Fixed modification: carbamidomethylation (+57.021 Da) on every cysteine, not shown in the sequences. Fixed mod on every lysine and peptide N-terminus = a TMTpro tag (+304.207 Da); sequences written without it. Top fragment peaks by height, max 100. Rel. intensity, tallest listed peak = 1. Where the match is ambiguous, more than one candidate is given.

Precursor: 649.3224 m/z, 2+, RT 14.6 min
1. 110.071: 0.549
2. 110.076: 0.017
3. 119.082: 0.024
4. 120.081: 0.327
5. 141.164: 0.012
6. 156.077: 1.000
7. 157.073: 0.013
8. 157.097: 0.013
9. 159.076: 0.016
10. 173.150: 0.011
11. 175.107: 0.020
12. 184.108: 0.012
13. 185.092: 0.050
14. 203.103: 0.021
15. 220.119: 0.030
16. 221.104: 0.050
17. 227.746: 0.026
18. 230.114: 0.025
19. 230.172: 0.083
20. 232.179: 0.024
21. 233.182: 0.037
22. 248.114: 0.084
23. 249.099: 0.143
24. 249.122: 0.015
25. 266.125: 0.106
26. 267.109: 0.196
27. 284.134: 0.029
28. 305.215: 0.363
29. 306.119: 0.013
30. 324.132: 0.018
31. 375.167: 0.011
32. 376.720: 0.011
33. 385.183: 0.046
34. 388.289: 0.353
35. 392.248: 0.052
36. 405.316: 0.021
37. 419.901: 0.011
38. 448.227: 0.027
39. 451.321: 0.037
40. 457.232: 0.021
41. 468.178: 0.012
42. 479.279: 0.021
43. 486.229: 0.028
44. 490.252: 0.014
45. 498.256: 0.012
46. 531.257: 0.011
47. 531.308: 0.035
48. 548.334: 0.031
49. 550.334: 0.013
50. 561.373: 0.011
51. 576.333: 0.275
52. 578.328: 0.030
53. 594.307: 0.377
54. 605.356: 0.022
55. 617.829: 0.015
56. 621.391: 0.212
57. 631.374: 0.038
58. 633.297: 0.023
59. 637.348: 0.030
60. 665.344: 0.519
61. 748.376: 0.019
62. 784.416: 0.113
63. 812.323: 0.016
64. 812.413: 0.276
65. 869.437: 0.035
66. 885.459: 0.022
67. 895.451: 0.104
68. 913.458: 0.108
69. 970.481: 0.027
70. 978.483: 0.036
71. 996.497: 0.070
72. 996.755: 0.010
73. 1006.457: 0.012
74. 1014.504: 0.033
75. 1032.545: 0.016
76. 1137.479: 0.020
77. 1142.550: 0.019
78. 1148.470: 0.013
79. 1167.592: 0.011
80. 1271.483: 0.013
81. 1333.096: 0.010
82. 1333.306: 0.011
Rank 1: SSDAFTTQH
Assignment confidence: confident
PTMs: only the fixed ones
Molecular formula: C49[13C]7H85N13[15N]2O20
Error: +2.4 ppm
Intensity explained: 68%
Bonds covered: 8 of 8
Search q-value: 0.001
Residues the ladder does not order: none
Fragment assignments: [(156.077, "y1"), (110.071, "imm H"), (665.344, "b4"), (594.307, "b3"), (305.215, "whole tag"), (120.081, "imm F"), (812.413, "b5"), (267.109, "y2-NH3"), (784.416, "a5"), (913.458, "b6"), (266.125, "y2-H2O"), (895.451, "b6-H2O"), (996.497, "b7-H2O"), (392.248, "b1"), (185.092, "int(TT-H2O)"), (385.183, "y3"), (1014.504, "b7"), (637.348, "a4"), (284.134, "y2"), (486.229, "y4"), (230.114, "int(TQ)"), (633.297, "y5"), (885.459, "a6"), (203.103, "int(TT)"), (479.279, "b2"), (175.107, "int(TT-CO)"), (1142.550, "b8"), (249.122, "int(FT)")]

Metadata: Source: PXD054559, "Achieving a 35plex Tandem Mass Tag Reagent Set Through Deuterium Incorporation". organism=Homo sapiens. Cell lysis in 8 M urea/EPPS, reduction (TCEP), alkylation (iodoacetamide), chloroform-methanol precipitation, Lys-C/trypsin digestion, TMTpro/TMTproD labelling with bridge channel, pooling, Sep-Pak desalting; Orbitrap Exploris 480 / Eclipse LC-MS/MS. Proteins were proteolysed with trypsin. Fragmentation mode: HCD.